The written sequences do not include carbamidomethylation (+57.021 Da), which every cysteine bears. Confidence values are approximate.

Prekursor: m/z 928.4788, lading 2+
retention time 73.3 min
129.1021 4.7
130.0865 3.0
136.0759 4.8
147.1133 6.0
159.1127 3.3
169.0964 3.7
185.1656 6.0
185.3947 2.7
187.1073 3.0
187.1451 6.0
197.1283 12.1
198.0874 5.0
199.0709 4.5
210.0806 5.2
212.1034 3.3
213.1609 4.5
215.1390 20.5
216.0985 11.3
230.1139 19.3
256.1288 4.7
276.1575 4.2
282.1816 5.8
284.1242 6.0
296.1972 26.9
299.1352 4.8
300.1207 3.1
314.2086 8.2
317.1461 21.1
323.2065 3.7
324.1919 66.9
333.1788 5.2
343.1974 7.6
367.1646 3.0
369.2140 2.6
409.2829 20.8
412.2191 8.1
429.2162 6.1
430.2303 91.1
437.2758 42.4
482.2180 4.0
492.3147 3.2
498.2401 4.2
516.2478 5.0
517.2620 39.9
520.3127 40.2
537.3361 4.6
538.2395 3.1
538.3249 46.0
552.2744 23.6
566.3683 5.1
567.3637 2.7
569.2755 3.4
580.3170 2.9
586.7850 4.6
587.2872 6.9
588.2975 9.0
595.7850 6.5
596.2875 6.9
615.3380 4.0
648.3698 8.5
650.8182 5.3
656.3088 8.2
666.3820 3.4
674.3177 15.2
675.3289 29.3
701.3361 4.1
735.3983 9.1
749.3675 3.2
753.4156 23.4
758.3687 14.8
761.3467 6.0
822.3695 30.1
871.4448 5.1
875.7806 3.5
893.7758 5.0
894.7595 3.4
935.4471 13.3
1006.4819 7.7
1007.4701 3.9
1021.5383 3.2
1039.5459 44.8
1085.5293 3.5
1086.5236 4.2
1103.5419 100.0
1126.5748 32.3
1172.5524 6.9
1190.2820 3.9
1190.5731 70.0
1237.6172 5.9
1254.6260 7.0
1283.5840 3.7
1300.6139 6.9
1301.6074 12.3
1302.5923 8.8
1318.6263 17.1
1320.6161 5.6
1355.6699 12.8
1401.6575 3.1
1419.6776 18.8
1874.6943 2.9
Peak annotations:
- y1+, 147.1133
- y2+, 276.1575
- y3+, 333.1788
- y4+, 430.2303
- y5+, 517.2620
- y6+, 588.2975
- y7+, 675.3289
- y8+, 822.3695
- y9+, 935.4471
- y10+, 1006.4819
- y11+, 1103.5419
- y11++, 552.2744
- y12+, 1190.5731
- y12++, 595.7850
- y13+, 1318.6263
- y14+, 1419.6776
- b3+, 324.1919
- b4+, 437.2758
- b5+, 538.3249
- b6+, 666.3820
- b7+, 753.4156
- y1-H2O+, 129.1021
- y1-NH3+, 130.0865
- y4-H2O+, 412.2191
- y11-CH4SO+, 1039.5459
- y11-H2O+, 1085.5293
- y11-NH3+, 1086.5236
- y12-CH4SO+, 1126.5748
- y12-H2O+, 1172.5524
- y12-H2O++, 586.7850
- y13-CH4SO+, 1254.6260
- y13-H2O+, 1300.6139
- y13-NH3+, 1301.6074
- y13-H2O++, 650.8182
- y14-H2O+, 1401.6575
- y14-H2O++, 701.3361
- y15-NH3++, 758.3687
- b5-H2O+, 520.3127
- b6-H2O+, 648.3698
- b7-H2O+, 735.3983
- a2+, 197.1283
- a3+, 296.1972
- a4+, 409.2829
- internal-PA, 169.0964
- internal-IV-CO, 185.1656
- internal-LT-CO, 187.1451
- internal-QS-H2O, 198.0874
- internal-TQ-H2O, 212.1034
- internal-IV, 213.1609
- internal-LT, 215.1390
- internal-QS, 216.0985
- internal-TQ, 230.1139
- internal-SPA, 256.1288
- internal-PAI, 282.1816
- internal-PGE, 284.1242
- internal-TQS-H2O, 299.1352
- internal-VLT, 314.2086
- internal-TQS, 317.1461
- internal-LTQ, 343.1974
- internal-SPAI, 369.2140
- internal-PAIM[Oxidation], 429.2162
- internal-PAIM[Oxidation]S, 516.2478
- internal-PAIM[Oxidation]SA, 587.2872
- y12++ M+1, 596.2875
Best hit: [Gln->pyro-Glu]-QIVLTQSPAIM[Oxidation]SASPGEK (moderate) or [Gln->pyro-Glu]-QIVLTQSPALM[Oxidation]SASPGEK (very weak)
Observed mass: 1854.943 Da

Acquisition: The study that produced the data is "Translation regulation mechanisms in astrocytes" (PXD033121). The sample under study is from Mus musculus. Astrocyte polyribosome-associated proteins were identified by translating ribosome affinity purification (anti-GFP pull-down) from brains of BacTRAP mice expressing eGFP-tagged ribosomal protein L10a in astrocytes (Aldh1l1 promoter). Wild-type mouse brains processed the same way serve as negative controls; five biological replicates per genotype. The digestion used trypsin. Run on Q Exactive HF, fragmented with HCD.